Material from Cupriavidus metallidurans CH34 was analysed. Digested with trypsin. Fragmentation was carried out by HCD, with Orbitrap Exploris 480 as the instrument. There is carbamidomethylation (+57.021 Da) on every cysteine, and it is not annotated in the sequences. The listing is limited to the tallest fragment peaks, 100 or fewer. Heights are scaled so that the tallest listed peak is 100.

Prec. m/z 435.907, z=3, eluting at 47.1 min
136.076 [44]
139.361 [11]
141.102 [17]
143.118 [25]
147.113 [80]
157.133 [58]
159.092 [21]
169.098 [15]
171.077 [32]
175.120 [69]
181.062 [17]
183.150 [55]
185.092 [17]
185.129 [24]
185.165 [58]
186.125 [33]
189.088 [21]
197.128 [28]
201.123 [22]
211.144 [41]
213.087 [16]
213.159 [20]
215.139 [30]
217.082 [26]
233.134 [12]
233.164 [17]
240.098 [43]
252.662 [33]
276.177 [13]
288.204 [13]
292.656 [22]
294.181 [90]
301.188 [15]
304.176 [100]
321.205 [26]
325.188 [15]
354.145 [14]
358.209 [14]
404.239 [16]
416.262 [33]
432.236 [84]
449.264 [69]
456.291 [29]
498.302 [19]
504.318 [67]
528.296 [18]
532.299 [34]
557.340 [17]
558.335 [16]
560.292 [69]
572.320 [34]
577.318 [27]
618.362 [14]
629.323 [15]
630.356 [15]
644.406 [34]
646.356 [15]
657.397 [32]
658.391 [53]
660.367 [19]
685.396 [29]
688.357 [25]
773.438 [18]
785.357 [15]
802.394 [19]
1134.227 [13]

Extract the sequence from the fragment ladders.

The 3+ precursor ion, m/z 435.907, has neutral mass 1304.699 Da.

Series: y; read from: C-terminus; start: water plus a proton (19.018):
y1 147.113: +128.095 = K
y2 294.181: +147.068 = F
y4 504.318: +210.137 = perhaps L/I + P (order unknown)
y5 618.362: +114.044 = N
Spacing between the final y ion and MH+: 687.34 = an unassigned stretch

The b ions, taken from the N-terminus, build up from a proton (1.007):
b2 304.176: +303.169 = perhaps F + R (order unknown)
b3 432.236: +128.060 = Q
b4 560.292: +128.056 = Q
b5 688.357: +128.065 = Q
b6 802.394: +114.037 = N

That gives {303.169}QQQN{210.137}FK; these steps do not settle the rest.

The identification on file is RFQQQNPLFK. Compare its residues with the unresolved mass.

Gap 303.169 -> RF (303.170)
Gap 210.137 -> PL (210.137)
Peptide mass: 1304.699 Da (calculated).

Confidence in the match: confident
Peak annotations:
147.113: y1+
252.662: y4++
294.181: y2+
304.176: b2+
325.188: int. NPL
404.239: a3+
432.236: b3+
504.318: y4+
532.299: a4+
560.292: b4+
618.362: y5+
688.357: b5+
802.394: b6+